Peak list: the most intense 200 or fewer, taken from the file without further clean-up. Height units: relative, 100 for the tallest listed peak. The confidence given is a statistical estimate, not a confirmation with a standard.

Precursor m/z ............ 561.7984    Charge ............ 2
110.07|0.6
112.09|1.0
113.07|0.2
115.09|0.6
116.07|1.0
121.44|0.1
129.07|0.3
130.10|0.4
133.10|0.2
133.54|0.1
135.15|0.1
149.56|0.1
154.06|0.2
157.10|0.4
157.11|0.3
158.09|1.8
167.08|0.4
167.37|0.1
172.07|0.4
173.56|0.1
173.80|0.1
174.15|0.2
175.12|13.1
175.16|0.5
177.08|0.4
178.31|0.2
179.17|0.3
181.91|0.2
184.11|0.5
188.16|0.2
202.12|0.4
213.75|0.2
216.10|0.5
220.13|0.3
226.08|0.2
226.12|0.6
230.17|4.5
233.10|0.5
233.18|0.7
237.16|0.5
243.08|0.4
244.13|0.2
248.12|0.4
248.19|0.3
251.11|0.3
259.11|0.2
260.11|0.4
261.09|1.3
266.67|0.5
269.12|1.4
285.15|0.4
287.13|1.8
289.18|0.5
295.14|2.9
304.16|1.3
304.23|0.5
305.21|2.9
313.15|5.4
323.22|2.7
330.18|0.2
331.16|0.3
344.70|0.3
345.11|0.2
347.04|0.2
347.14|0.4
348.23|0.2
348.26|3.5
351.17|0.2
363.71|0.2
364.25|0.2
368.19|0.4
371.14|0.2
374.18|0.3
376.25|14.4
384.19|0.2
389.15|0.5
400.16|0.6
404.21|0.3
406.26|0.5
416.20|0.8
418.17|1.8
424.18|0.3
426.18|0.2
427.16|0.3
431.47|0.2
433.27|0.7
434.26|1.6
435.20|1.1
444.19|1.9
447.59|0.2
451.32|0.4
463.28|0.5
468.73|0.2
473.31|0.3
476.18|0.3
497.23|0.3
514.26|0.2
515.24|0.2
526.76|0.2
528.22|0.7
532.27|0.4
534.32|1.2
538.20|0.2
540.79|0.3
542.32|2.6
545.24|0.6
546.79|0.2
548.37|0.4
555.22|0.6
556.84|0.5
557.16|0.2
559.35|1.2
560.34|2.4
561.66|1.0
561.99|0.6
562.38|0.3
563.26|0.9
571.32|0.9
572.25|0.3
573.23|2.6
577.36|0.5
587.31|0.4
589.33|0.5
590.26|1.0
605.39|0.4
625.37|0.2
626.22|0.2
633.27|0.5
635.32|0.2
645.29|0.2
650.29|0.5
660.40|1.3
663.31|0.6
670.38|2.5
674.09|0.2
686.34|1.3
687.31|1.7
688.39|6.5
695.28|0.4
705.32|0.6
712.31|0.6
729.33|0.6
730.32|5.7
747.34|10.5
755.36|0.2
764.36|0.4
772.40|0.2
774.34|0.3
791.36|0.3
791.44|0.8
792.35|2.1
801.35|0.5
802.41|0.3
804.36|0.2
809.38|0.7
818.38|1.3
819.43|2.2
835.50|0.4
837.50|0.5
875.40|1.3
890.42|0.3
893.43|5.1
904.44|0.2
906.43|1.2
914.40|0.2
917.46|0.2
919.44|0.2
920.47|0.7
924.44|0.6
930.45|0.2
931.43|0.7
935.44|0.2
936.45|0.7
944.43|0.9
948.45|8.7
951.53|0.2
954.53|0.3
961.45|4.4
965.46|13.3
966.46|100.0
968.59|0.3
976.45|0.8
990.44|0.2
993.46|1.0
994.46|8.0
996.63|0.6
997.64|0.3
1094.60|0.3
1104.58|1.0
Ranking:
#1 [TMTpro]-APSQMER (prob. 99%)
Elemental formula: C40[13C]7H80N12[15N]2O15S; Precursor error: -0.1 ppm; Matched intensity: 30%; Source protein: Protein S100-A9 (S100a9, P31725); Taxon: Mus musculus; Neutral mass: 1121.582 Da; Stretches of unproven order: S3-Q4
Peak assignments: {"175.12": "y1", "304.16": "y2", "435.20": "y3", "650.29": "y5", "747.34": "y6", "374.18": "y6^2", "376.25": "b1", "473.31": "b2", "688.39": "b4", "819.43": "b5", "157.11": "y1-H2O", "158.09": "y1-NH3", "287.13": "y2-NH3", "418.17": "y3-NH3", "633.27": "y5-NH3", "729.33": "y6-H2O", "730.32": "y6-NH3", "542.32": "b3-H2O", "670.38": "b4-H2O", "802.41": "b5-NH3", "348.26": "a1", "660.40": "a4", "791.44": "a5", "295.14": "internal-PSQ-H2O", "313.15": "internal-PSQ", "347.14": "internal-SQM", "371.14": "internal-QME-H2O", "389.15": "internal-QME", "444.19": "internal-PSQM", "476.18": "internal-SQME", "573.23": "internal-PSQME", "112.09": "imm. R-NH3", "305.21": "cleaved tag", "135.15": "reporter"}

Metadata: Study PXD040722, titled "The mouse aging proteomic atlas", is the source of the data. The sample was prepared from Mus musculus. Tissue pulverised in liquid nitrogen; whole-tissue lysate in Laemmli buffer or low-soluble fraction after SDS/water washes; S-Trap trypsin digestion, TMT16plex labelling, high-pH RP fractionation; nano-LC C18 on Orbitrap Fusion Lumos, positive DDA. Conditions of this sample: strain: C57BL/6J; genotype: wild type; mixed in run: ages 6, 15, 24 and 30 months. Digestion: trypsin. Data acquired on Orbitrap Fusion Lumos.